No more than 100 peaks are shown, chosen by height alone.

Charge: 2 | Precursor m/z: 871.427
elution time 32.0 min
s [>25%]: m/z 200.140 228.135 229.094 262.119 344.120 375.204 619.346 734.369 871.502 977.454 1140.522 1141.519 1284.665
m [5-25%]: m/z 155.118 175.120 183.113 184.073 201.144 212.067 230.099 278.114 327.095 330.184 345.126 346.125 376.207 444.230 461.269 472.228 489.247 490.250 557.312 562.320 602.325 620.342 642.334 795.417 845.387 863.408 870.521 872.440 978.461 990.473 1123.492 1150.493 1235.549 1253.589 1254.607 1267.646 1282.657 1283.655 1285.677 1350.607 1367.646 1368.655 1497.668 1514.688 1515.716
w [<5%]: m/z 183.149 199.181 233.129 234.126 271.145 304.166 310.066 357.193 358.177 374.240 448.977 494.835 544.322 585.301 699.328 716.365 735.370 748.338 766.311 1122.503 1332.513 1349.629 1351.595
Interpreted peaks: y3 (374.240), y4 (461.269), y5 (562.320), y6 (619.346), y7 (734.369), y8 (863.408), y9 (977.454), y10 (1140.522), y11 (1253.589), y12 (1367.646), y13 (1514.688), b2 (228.135), b3 (375.204), b4 (489.247), b5 (602.325), b9 (1123.492), y7-H2O (716.365), y8-H2O (845.387), y10-H2O (1122.503), y12-H2O (1349.629), y13-NH3 (1497.668), b3-H2O (357.193), b3-NH3 (358.177), b4-NH3 (472.228), b5-NH3 (585.301), b8-H2O (990.473), b12-H2O (1350.607), a2 (200.140), int(FN-CO) (234.126), int(FN) (262.119), int(YN) (278.114), a2 13C (201.144), b3 13C (376.207), b4 13C (490.250), y7 13C (735.370), y9 13C (978.461), y10 13C (1141.519), y12 13C (1368.655)
Best match: NLFNIYNEN(deam)GTSNIK
Conf.: near certain
Elemental formula: C76H116N20O27 | Calculated mass: 1740.8319 Da | Matched intensity: 62% | Backbone bonds with an ion: 11 of 14 | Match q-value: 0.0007 | Observed mass: 1740.839 Da | Residues the ladder does not order: N1-L2, N13-K15

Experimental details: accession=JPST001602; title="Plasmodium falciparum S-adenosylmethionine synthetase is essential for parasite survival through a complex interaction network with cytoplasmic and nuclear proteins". Sample details: organism: Plasmodium falciparum; strain: NF54; extract: streptavidin pull-down of biotinylated proteins; method: nanoLC-MS/MS Orbitrap Exploris 480 DDA positive mode. Enzyme: trypsin. Precursor fragmentation: HCD.